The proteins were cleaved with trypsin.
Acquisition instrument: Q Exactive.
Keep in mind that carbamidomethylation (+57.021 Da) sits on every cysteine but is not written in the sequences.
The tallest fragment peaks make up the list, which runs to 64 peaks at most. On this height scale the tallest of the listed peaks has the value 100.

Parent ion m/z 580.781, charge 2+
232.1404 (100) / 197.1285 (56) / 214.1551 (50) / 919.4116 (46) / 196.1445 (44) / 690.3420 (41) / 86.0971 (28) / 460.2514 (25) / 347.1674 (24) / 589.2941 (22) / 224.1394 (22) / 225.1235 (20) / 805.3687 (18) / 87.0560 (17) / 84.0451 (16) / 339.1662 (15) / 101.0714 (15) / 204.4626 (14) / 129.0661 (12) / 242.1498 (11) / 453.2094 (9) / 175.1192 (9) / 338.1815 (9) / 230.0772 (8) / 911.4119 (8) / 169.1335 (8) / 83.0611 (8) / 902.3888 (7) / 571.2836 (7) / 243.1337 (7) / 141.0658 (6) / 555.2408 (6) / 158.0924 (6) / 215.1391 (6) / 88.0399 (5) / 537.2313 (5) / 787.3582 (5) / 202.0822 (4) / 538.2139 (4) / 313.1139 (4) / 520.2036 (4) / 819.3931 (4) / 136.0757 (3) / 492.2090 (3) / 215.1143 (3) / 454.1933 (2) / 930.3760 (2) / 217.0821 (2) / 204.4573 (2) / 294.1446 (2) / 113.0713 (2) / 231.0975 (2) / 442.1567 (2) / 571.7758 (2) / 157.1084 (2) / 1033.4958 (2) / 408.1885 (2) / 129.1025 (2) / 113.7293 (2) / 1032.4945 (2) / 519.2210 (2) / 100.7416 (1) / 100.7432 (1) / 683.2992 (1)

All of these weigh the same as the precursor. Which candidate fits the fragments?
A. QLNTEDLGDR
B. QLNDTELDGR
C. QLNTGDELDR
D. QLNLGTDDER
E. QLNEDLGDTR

B

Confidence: 0.99
Peak assignments: 84.0451 (Imm-E-H2O), 86.0971 (Imm-L/I), 87.0560 (Imm-N), 88.0399 (Imm-D), 101.0714 (a1+), 157.1084 (y1-H2O+), 158.0924 (y1-NH3+), 175.1192 (y1+), 202.0822 (internal ND-CO), 214.1551 (a2+), 215.1143 (y2-NH3+), 215.1391 (internal EL-CO), 217.0821 (internal DT), 224.1394 (b2-H2O+), 225.1235 (b2-NH3+), 230.0772 (internal ND), 231.0975 (internal TE), 232.1404 (y2+), 242.1498 (b2+), 243.1337 (internal EL), 338.1815 (b3-H2O+), 339.1662 (b3-NH3+), 347.1674 (y3+), 453.2094 (b4-H2O+), 454.1933 (b4-NH3+), 460.2514 (y4+), 555.2408 (b5-NH3+), 571.2836 (y5-H2O+), 571.7758 (precursor-H2O++), 589.2941 (y5+), 683.2992 (b6-H2O+), 690.3420 (y6+), 787.3582 (y7-H2O+), 805.3687 (y7+), 902.3888 (y8-NH3+), 911.4119 (b8-H2O+), 919.4116 (y8+), 1032.4945 (y9+), 1033.4958 (y9+ M+1)